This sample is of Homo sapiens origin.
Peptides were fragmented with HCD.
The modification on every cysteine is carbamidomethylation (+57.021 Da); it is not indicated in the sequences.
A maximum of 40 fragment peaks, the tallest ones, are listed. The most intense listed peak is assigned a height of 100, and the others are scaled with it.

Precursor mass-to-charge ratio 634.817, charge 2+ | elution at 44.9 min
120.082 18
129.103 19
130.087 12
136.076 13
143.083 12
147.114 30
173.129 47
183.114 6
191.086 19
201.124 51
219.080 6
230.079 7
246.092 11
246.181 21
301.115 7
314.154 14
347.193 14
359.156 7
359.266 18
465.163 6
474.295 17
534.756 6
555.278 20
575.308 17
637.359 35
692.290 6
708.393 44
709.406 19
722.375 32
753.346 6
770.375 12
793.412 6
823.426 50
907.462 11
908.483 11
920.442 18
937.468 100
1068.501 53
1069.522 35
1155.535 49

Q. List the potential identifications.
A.
1) LSMNDAYDIVK, probability 99%

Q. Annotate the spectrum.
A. 937.468 -> y8+, 1068.501 -> y9+, 201.124 -> b2+, 823.426 -> y7+, 1155.535 -> y10+, 173.129 -> a2+, 708.393 -> y6+, 637.359 -> y5+, 147.114 -> y1+, 246.181 -> y2+, 129.103 -> y1-H2O+, 191.086 -> internal-SM-CO, 359.266 -> y3+, 920.442 -> y8-NH3+, 474.295 -> y4+, 314.154 -> b3-H2O+, 136.076 -> Y immonium, 130.087 -> y1-NH3+, 246.092 -> internal-MN, 230.079 -> internal-ND, 301.115 -> internal-NDA, 219.080 -> internal-SM, 534.756 -> y9++, 465.163 -> internal-DAYD, 183.114 -> b2-H2O+

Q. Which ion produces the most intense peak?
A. At m/z 937.468: y8+, corresponding to the last 8 residues (NDAYDIVK), charge 1+.

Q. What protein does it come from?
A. Dual specificity protein phosphatase 6 (DUSP6, Q16828), residues 314 to 324.